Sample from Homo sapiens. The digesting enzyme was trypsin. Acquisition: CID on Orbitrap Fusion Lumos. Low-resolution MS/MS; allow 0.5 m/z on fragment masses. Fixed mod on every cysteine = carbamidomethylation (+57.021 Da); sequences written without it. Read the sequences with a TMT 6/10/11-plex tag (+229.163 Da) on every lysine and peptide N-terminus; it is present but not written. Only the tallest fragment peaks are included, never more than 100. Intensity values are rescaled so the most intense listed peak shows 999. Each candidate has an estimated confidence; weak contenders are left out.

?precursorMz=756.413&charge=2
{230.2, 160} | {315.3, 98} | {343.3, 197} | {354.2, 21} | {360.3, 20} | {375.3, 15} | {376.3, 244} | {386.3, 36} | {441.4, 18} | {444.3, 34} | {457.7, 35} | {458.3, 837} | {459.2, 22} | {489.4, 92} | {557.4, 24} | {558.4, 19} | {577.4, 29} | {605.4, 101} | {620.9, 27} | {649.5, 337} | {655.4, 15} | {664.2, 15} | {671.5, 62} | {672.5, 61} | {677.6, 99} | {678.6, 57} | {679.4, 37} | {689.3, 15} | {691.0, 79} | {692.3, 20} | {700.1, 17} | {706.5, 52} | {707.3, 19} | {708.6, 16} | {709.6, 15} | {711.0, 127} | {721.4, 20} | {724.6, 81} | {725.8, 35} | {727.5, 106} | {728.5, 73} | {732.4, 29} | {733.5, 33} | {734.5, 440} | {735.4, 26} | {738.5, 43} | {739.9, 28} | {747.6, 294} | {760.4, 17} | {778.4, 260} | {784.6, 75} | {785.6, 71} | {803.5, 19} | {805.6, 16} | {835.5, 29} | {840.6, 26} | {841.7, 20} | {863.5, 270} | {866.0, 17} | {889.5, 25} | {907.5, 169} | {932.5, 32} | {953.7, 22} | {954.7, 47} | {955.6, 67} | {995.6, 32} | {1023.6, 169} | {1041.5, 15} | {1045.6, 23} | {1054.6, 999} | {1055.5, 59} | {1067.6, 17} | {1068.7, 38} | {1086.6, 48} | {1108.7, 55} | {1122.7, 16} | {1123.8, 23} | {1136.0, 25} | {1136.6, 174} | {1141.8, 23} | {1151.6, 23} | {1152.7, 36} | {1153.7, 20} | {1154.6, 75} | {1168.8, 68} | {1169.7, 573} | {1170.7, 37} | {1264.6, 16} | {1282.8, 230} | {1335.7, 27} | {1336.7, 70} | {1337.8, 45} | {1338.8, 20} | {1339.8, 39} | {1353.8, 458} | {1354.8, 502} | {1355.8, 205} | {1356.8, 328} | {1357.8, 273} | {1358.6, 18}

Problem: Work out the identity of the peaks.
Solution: 376.3 y1 | 489.4 y2 | 649.5 y3 | 778.4 y4 | 907.5 y5 | 1054.6 y6 | 1169.7 y7 | 343.3 b1 | 458.3 b2 | 605.4 b3 | 734.5 b4 | 863.5 b5 | 1023.6 b6 | 1136.6 b7 | 889.5 y5-H2O | 1151.6 y7-H2O | 1152.7 y7-NH3 | 315.3 a1 | 577.4 a3 | 706.5 a4 | 835.5 a5 | 747.6 parent-H2O 2+ | 459.2 b2 isotope | 735.4 b4 isotope | 1055.5 y6 isotope | 1153.7 y7-NH3 isotope | 1170.7 y7 isotope

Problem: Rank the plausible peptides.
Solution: LDFEECLK
Certainty: confident

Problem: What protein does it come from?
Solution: Arf-GAP with coiled-coil, ANK repeat and PH domain-containing protein 1 (ACAP1, Q15027), residues 5 to 12.